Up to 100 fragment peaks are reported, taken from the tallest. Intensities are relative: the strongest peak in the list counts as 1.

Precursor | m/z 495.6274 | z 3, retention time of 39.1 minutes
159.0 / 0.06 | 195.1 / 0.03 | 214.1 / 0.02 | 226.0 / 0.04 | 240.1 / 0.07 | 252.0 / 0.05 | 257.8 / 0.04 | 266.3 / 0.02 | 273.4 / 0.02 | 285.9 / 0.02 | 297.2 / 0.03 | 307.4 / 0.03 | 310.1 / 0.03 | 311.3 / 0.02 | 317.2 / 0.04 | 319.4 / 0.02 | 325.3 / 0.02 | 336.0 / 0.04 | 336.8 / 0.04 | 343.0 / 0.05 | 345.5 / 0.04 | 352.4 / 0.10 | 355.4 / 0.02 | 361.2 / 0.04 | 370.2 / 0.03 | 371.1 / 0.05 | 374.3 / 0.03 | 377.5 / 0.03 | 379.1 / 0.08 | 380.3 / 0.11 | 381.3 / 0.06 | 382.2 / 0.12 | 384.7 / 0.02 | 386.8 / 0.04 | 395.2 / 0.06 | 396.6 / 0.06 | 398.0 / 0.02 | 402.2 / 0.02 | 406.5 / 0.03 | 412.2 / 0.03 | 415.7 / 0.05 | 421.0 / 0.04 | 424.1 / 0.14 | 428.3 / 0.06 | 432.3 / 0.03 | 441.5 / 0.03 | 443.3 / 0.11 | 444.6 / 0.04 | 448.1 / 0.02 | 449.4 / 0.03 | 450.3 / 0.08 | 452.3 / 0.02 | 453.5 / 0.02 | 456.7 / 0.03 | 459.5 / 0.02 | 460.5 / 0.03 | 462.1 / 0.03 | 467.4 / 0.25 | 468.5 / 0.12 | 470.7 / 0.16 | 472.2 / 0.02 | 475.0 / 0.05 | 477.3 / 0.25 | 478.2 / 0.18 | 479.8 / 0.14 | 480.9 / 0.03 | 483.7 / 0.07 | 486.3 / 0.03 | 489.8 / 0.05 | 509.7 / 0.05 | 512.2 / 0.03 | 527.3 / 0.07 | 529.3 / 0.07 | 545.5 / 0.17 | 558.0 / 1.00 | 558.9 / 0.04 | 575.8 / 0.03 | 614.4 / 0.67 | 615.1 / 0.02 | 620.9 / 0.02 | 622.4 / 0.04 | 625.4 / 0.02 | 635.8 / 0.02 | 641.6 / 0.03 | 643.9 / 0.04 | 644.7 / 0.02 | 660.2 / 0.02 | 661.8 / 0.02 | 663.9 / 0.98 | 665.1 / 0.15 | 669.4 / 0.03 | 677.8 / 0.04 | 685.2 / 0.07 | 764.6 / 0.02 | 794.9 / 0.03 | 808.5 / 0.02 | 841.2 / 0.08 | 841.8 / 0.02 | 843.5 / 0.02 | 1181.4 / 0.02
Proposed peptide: GTVLGVADKVIDAVK
Reliability: 99%
PTMs: none
Precursor neutral mass: 1483.860 Da
Peak labels:
m/z 558.0: y11^2+
m/z 663.9: y13^2+
m/z 614.4: y12^2+
m/z 545.5: y5
m/z 479.8: y9^2+
m/z 443.3: y13^3+
m/z 529.3: y10^2+
m/z 159.0: b2
m/z 428.3: b5
m/z 371.1: b4
m/z 317.2: y3
m/z 386.8: y7^2+
m/z 432.3: y4

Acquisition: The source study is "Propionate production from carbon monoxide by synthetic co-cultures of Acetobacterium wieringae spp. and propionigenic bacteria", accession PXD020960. Organisms in this study: Acetobacterium wieringae and Anaerotignum neopropionicum DSM 3847. Sample details: strain: Acetobacterium wieringae strain JM + Anaerotignum neopropionicum DSM 3847; material: cell pellet; treatment: carbon monoxide with 20 mM acetate; medium: basal medium with 1 mM formate, 0.1 g/L yeast extract, 20 mM acetate, CO/N2/CO2 (50:30:20) headspace; time: day 4; extract: SDS lysate, in-gel trypsin digest; fraction: gel slice 1. The digest was prepared with trypsin. Spectra from LTQ Orbitrap, fragmentation method CID. MS2 resolution: low (0.5 m/z tolerance).